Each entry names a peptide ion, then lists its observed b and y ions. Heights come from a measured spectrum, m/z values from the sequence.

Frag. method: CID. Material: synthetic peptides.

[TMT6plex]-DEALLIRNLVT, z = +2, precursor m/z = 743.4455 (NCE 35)
345.197 11 b1
446.261 4 y4
474.240 11 b2
506.829 2 y9^2
520.819 14 b7^2
545.277 8 b3
577.840 13 b8^2
602.362 5 y5
634.382 33 b9^2
658.361 15 b4
683.916 100 b10^2
715.446 6 y6
771.445 22 b5
828.530 7 y7
884.529 11 b6
941.614 5 y8
1012.651 12 y9
1040.630 1 b7
1141.694 11 y10
1267.757 2 b9

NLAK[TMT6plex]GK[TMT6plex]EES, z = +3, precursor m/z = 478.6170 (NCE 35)
228.134 23 b2
235.092 2 y2
299.171 10 b3
328.718 14 b4^2
357.229 3 b5^2
361.200 3 y4^2
364.135 4 y3
389.711 2 y5^2
535.858 20 b6^2
568.340 52 y6^2
600.379 27 b7^2
603.858 100 y7^2
656.429 3 b4
660.400 1 y8^2
664.901 3 b8^2
721.393 1 y4
778.414 13 y5

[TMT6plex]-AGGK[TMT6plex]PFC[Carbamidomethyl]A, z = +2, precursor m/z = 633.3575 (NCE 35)
250.086 10 y2
301.207 24 b1
358.229 8 b2
386.758 58 b4^2
397.154 3 y3
415.250 10 b3
435.284 5 b5^2
454.747 2 y6^2
494.207 49 y4
508.818 69 b6^2
588.834 100 b7^2
772.508 45 b4
851.465 7 y5
908.486 9 y6
965.508 51 y7
1016.629 4 b6

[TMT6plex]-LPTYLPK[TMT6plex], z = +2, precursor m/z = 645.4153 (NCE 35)
343.254 42 b1
376.276 3 y1
473.328 44 y2
474.292 4 y6^2
541.355 3 b3
586.413 7 y3
704.418 8 b4
749.476 5 y4
817.502 19 b5
850.524 2 y5
947.576 100 y6

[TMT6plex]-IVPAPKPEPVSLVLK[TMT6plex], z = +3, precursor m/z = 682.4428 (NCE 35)
343.254 39 b1
376.276 100 y1
418.284 3 b6^2
442.323 64 b2
444.310 6 y6^2
466.810 12 b7^2
489.360 61 y2
492.836 21 y7^2
531.331 18 b8^2
539.375 9 b3
557.358 21 y8^2
579.858 24 b9^2
588.428 42 y3
605.884 33 y9^2
610.413 97 b4
629.392 30 b10^2
669.932 45 y10^2
672.908 70 b11^2
701.512 39 y4
707.465 9 b5
718.458 52 y11^2
729.450 15 b12^2
753.977 9 y12^2
778.984 42 b13^2
788.544 36 y5
802.503 55 y13^2
835.560 70 b6
852.037 33 y14^2
887.613 12 y6
932.613 9 b7
984.665 42 y7
1061.656 12 b8
1113.708 3 y8
1210.761 30 y9
1344.809 3 b11

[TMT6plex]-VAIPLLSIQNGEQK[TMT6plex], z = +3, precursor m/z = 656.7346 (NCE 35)
252.671 2 y2^2
317.192 2 y3^2
329.239 9 b1
345.703 1 y4^2
376.276 89 y1
400.276 4 b2
402.724 11 y5^2
466.754 27 y6^2
504.334 100 y2
513.360 81 b3
523.296 17 y7^2
566.812 21 y8^2
610.413 8 b4
623.354 10 y9^2
633.377 38 y3
690.398 77 y4
723.497 53 b5
728.422 5 y11^2
804.441 87 y5
820.483 1 y13^2
836.581 71 b6
923.613 36 b7
932.500 51 y6
1036.697 38 b8
1045.584 2 y7
1132.616 3 y8
1164.755 16 b9